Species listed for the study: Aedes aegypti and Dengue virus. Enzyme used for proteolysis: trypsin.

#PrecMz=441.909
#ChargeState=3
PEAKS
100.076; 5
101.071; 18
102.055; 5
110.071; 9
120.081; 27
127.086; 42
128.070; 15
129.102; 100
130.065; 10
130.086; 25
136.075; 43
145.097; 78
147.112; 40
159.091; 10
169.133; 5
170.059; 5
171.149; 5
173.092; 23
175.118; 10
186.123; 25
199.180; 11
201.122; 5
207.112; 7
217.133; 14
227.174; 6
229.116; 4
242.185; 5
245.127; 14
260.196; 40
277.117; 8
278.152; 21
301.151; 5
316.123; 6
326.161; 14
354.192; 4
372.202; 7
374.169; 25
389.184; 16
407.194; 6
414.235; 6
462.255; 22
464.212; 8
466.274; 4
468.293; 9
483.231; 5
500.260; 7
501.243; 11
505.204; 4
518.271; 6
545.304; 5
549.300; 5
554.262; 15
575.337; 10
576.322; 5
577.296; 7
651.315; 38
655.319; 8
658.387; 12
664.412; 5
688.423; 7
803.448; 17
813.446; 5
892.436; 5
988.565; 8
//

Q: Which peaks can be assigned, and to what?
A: 147.11 is y1 +K, 260.20 is y2 +L, 462.26 is y4 +SD, 575.34 is y5 +I, 688.42 is y6 +L, 803.45 is y7 +D, 466.27 is y8++ +K, 988.57 is y9 +G, 576.32 is y10++ +Y, 173.09 is b2 +TA, 129.10 is y1-H2O, 130.09 is y1-NH3, 242.19 is y2-H2O, 145.10 is a2, 301.15 is internal-GKD, 414.24 is internal-GKDL, 464.21 is internal-YGKD, 136.08 is imm(Y)

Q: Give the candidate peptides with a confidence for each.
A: TAYGKDLISDLK (99%)